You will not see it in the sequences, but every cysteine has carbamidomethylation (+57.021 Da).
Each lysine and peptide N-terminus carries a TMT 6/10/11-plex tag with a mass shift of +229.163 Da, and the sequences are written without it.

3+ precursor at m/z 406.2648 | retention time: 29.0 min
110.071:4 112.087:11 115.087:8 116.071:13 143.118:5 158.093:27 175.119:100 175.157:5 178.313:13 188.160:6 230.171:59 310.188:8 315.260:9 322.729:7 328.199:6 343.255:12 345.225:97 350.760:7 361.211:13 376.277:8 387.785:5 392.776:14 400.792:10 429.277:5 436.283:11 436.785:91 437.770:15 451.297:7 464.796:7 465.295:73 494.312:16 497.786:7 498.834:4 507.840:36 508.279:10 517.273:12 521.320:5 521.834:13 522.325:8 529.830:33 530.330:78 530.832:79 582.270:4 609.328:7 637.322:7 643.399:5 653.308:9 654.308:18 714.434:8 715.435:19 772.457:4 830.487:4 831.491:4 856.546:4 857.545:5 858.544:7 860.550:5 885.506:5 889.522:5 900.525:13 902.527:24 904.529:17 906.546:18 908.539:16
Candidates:
* LKGDGLR	0.99
Elemental formula: C48[13C]8H99N13[15N]2O14
Theoretical neutral mass: 1215.7705 Da
Precursor mass error: +1.7 ppm
Bond coverage: 5 of 6
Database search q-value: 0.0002
Stretches of unproven order: G3-D4
Interpreted peaks: 112.09 imm. R-17, 158.09 y1-17, 175.12 y1, 230.17 whole tag, 315.26 a1, 328.20 y3-17, 343.26 b1, 345.23 y3, 350.76 b2^2, 436.79 b4^2, 437.77 y6^2, 465.30 b5^2, 517.27 y5, 521.83 b6^2

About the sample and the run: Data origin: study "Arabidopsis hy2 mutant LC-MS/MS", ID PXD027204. Taxon: Arabidopsis thaliana. Conditions of this sample: strain: Col-4; material: seedlings; genotype: wild type; medium: half-strength Murashige and Skoog, 1% sucrose, agar; fraction: 5. Protein digestion was performed with trypsin. The instrument in this experiment was Orbitrap Fusion Lumos; ions were fragmented by HCD.